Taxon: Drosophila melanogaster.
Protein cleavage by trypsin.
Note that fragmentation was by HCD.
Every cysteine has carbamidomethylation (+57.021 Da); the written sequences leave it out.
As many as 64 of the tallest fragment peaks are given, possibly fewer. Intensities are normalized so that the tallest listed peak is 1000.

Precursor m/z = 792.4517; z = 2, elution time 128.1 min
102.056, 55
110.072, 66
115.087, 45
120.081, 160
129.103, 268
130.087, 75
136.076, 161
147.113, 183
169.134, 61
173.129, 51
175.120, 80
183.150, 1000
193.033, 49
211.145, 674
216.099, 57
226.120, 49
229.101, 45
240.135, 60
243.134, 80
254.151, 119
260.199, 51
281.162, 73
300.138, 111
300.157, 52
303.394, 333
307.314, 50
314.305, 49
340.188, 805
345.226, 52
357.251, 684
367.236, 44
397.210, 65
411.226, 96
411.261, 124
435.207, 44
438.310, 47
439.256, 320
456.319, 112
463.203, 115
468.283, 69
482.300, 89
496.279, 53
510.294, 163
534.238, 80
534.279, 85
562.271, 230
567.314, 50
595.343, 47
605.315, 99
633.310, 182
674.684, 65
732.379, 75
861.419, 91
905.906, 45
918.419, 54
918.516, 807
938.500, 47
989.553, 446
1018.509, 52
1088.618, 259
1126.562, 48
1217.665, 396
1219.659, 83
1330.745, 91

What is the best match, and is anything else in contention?
GVPIEVAPMAYVPIK
How sure: 0.99
Alternative assignments: nothing close

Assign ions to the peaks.
102.06 imm. E; 129.10 a2; 130.09 y1-NH3; 136.08 imm. Y; 147.11 y1; 254.15 b3; 260.20 y2; 300.14 internal APM; 300.16 internal EVA; 340.19 internal PIE; 357.25 y3; 367.24 b4; 397.21 internal EVAP; 438.31 y4-H2O; 439.26 internal VPIE; 456.32 y4; 463.20 internal PMAY; 468.28 a5; 496.28 b5; 510.29 internal PIEVA; 562.27 internal PMAYV; 595.34 b6; 918.52 y8; 989.55 y9; 1088.62 y10; 1217.67 y11; 1330.75 y12